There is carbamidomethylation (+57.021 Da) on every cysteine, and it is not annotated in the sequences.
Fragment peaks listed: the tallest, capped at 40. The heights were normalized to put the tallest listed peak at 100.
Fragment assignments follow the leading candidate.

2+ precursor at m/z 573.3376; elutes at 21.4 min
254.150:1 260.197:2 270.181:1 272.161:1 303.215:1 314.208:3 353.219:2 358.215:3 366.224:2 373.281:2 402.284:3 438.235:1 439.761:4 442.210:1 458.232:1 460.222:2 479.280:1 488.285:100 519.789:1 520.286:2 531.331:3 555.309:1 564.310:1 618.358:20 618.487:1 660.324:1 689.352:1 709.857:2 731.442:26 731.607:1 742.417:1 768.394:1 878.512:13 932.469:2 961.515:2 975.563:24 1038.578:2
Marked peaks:
  488.285 y8++
  731.442 y6
  975.563 y8
  618.358 y5
  878.512 y7
  439.761 y7++
  358.215 internal PFI
  531.331 y4
  402.284 y3
  366.224 y6++
  303.215 y2
  479.280 y8-H2O++
First choice: AVPFISEVKR (99%)
Calculated monoisotopic mass: 1144.6604 Da
Bond coverage: 7 of 9
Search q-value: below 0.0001
Source protein: Aspartate--tRNA(Asp/Asn) ligase (aspS, Q1D3C3)
Protein positions: 2-11
Precursor neutral mass: 1144.661 Da

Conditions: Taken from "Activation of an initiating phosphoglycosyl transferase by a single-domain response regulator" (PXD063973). The sample derives from Myxococcus xanthus DK 1622. Recorded for this sample: strain: DK1622 background; material: cells. Proteolysis: trypsin. Mass spectrometer Orbitrap Exploris 480, fragmentation HCD.